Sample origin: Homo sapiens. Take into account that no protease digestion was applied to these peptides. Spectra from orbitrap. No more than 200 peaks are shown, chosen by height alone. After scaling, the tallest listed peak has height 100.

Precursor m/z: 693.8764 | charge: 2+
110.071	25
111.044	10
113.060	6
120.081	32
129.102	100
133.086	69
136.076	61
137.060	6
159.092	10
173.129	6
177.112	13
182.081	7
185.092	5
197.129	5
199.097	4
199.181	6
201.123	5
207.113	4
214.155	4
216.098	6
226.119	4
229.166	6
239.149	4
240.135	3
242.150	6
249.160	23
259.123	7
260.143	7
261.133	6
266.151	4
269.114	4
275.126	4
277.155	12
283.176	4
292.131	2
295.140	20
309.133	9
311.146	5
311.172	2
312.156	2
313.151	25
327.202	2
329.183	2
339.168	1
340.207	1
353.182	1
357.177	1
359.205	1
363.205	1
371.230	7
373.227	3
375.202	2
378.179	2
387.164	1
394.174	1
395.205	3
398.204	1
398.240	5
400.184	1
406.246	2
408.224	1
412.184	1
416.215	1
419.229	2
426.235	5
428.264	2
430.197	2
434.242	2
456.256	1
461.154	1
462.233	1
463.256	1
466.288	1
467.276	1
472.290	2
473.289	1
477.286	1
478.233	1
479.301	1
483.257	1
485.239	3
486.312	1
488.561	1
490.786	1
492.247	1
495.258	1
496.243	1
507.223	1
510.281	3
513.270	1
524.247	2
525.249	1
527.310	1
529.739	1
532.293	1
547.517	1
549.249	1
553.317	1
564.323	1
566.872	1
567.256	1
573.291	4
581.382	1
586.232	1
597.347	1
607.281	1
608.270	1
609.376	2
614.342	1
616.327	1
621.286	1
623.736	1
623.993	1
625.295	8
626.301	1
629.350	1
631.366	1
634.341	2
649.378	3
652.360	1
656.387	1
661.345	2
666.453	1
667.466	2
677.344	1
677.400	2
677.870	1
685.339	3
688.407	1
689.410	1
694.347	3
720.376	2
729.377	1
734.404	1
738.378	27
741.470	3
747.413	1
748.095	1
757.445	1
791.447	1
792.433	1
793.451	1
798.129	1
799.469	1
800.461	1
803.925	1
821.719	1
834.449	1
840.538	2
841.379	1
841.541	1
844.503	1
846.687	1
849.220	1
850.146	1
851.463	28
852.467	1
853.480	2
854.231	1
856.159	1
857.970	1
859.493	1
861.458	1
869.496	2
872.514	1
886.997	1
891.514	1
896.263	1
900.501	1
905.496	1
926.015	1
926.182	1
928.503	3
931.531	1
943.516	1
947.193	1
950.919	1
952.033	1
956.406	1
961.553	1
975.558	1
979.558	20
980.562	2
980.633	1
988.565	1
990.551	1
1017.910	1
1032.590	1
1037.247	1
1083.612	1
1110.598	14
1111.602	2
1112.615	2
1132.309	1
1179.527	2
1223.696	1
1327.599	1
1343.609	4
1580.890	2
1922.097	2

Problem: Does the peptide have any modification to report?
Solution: No.

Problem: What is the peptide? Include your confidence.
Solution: YLMKILTERGY
Confidence in the match: 99%

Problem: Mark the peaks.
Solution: 182.081 y1, 395.205 y3, 524.247 y4, 625.295 y5, 313.151 y5 2+, 738.378 y6, 851.463 y7, 426.235 y7 2+, 979.558 y8, 1110.598 y9, 277.155 b2, 649.378 b5, 378.179 y3-NH3, 507.223 y4-NH3, 607.281 y5-H2O, 608.270 y5-NH3, 961.553 y8-H2O, 631.366 b5-H2O, 249.160 a2, 373.227 int. LMK, 486.312 int. LMKI, 136.076 immonium Y, 525.249 y4 isotope, 626.301 y5 isotope, 852.467 y7 isotope, 980.562 y8 isotope, 1111.602 y9 isotope, 1112.615 y9 2nd isotope

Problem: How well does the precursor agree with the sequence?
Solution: The deviation from the calculated m/z of 693.8761 is +0.4 ppm.